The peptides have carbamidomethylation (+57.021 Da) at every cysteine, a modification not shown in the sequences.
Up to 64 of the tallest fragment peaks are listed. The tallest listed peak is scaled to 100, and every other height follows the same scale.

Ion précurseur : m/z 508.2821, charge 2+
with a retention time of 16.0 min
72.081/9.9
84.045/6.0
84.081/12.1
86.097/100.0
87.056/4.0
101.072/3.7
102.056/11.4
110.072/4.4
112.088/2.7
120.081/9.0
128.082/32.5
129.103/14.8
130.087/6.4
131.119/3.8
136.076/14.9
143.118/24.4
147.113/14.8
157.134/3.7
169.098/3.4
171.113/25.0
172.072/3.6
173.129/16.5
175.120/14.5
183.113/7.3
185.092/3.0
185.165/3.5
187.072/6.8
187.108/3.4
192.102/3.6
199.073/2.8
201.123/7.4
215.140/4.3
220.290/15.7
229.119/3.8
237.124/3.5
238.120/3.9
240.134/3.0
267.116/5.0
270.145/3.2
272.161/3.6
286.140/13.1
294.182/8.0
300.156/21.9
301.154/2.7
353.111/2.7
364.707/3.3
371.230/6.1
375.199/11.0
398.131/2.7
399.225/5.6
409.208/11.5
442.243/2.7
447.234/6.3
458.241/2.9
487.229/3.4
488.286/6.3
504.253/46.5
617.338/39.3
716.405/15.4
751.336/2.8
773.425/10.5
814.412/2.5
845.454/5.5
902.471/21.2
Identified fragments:
175.12,y1
447.23,y4
504.25,y5
617.34,y6
716.41,y7
845.45,y8
902.47,y9
171.11,b2
300.16,b3
399.23,b4
487.23,y5-NH3
143.12,a2
272.16,a3
371.23,a4
187.07,internal GE
201.12,internal EV-CO
229.12,internal EV
286.14,internal GEV
72.08,imm. V
84.05,imm. E-H2O
86.10,imm. L/I
101.07,imm. Q
102.06,imm. E
112.09,imm. R-NH3
ID: IGEVIGGSQR
Confidence: 0.99
PTMs: none; Bond coverage: 7 of 9; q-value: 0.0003; From protein: asparagine--tRNA ligase (PF3D7_0211800, O96198); Position in protein: 531-540; Taxon: Plasmodium falciparum; Neutral mass: 1014.550 Da; Residues whose order the peaks leave open: G7-Q9

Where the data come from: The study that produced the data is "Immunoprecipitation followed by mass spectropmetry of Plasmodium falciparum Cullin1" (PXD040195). Organism of origin: Plasmodium falciparum 3D7. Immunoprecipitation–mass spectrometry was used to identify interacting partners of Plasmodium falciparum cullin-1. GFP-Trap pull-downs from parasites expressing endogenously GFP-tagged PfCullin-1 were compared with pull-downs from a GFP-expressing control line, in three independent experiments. Recorded for this sample: material: parasite lysate (asexual erythrocytic stages); genotype: GFP-expressing control; treatment: GFP-Trap immunoprecipitation; time: asynchronous culture; medium: RPMI 1640-albumax with human erythrocytes; extract: GFP-Trap eluate, in-gel tryptic digest. The proteins were cleaved with trypsin. Run on Q Exactive HF, fragmented with HCD.